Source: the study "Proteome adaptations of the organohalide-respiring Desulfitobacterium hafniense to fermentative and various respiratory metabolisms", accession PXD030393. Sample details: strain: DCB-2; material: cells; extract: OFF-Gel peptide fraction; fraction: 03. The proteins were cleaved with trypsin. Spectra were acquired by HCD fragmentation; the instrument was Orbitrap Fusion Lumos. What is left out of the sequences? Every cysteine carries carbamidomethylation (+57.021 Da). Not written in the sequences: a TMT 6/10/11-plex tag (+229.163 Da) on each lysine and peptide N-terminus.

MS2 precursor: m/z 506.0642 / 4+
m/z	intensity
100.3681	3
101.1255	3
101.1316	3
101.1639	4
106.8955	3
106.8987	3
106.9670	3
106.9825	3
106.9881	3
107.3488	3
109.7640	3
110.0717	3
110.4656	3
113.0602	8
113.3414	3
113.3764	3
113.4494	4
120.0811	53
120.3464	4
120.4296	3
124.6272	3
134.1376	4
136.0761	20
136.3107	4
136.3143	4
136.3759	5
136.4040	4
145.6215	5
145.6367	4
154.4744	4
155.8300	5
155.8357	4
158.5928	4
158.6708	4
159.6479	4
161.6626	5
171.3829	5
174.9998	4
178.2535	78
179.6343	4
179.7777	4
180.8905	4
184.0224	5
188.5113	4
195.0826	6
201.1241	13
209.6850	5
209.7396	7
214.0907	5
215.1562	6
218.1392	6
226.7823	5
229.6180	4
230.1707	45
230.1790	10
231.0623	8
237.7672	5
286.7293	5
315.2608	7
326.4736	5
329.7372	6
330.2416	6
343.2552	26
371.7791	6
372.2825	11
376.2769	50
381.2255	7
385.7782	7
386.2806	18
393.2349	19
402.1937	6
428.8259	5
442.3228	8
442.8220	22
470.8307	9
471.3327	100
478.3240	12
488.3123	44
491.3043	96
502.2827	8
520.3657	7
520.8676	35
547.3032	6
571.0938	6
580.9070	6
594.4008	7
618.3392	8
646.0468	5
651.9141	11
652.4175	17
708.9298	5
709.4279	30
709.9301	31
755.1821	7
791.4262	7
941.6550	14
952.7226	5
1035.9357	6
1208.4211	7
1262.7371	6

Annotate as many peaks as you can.
imm F (120.0811); cleaved tag (230.1707); b2^2 (329.7372); y1 (376.2769); b3^2 (386.2806); b4^2 (442.8220); b5^2 (471.3327); y2 (491.3043); b6^2 (520.8676); b7^2 (594.4008); b8^2 (651.9141); b8^2 13C (652.4175); b9^2 (709.4279); b9^2 13C (709.9301); b5 (941.6550)

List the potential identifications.
KALLGVFDDIDK
ID confidence: secure
Runners-up: none found

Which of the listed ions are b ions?
b2, b3, b4, b5, b6, b7, b8 and b9.